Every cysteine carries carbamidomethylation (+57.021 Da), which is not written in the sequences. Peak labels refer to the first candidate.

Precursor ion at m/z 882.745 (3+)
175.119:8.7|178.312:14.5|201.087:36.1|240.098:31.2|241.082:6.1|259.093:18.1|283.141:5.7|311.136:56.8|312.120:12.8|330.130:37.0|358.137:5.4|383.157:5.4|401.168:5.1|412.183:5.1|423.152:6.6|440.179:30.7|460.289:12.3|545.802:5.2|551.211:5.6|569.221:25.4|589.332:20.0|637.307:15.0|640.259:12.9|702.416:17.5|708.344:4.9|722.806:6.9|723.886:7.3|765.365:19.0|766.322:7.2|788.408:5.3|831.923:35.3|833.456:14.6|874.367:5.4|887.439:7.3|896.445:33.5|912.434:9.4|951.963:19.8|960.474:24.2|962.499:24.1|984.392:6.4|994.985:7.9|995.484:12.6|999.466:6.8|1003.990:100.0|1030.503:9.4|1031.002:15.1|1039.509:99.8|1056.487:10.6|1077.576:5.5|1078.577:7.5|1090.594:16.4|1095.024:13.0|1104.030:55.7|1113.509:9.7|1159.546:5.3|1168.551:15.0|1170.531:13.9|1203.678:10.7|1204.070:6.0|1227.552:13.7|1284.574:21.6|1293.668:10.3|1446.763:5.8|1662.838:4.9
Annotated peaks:
  175.119 y1
  460.289 y4
  589.332 y5
  702.416 y6
  833.456 y7
  962.499 y8
  1090.594 y9
  545.802 y9²⁺
  1203.678 y10
  1446.763 y12
  723.886 y12²⁺
  788.408 y13²⁺
  1662.838 y14
  831.923 y14²⁺
  896.445 y15²⁺
  960.474 y16²⁺
  1003.990 y17²⁺
  1039.509 y18²⁺
  1104.030 y19²⁺
  1168.551 y20²⁺
  1204.070 y21²⁺
  240.098 b2
  311.136 b3
  440.179 b4
  569.221 b5
  640.259 b6
  984.392 b9
  887.439 y15-H2O²⁺
  951.963 y16-NH3²⁺
  994.985 y17-H2O²⁺
  995.484 y17-NH3²⁺
  1030.503 y18-H2O²⁺
  1031.002 y18-NH3²⁺
  1095.024 y19-H2O²⁺
  1159.546 y20-H2O²⁺
  423.152 b4-NH3
  551.211 b5-H2O
  1227.552 b22-H2O²⁺
  283.141 a3
  412.183 a4
  201.087 int. AE
  241.082 int. EE-H2O
  259.093 int. EE
  312.120 int. AEE-H2O
  330.130 int. AEE
  401.168 int. AEEA
Putative peptide: [Gln->pyro-Glu]-QQAEEASQESENELKEMIETLAR (prob. 0.99)
Chemical formula: C108H176N30O45S
Share of listed intensity explained: 84%
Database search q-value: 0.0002
Neutral mass: 2645.213 Da
Order not shown by the fragments: Q1-Q2, N12-E13, T20-A22
Probable co-eluting peptide: FSSCGGGGGSFGAGGGFGSR/2 at m/z 883.37, with y7 637.307, y8 708.344, y9 765.365, y10 912.434, y11 999.466, y12 1056.487, y13 1113.509, y14 1170.531, y16 1284.574

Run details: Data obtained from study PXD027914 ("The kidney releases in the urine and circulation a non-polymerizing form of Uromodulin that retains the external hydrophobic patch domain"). organism=Homo sapiens. The sample: method: Orbitrap Fusion Lumos, trypsin digest, EThcD. Protease: trypsin. How were the ions fragmented? By HCD.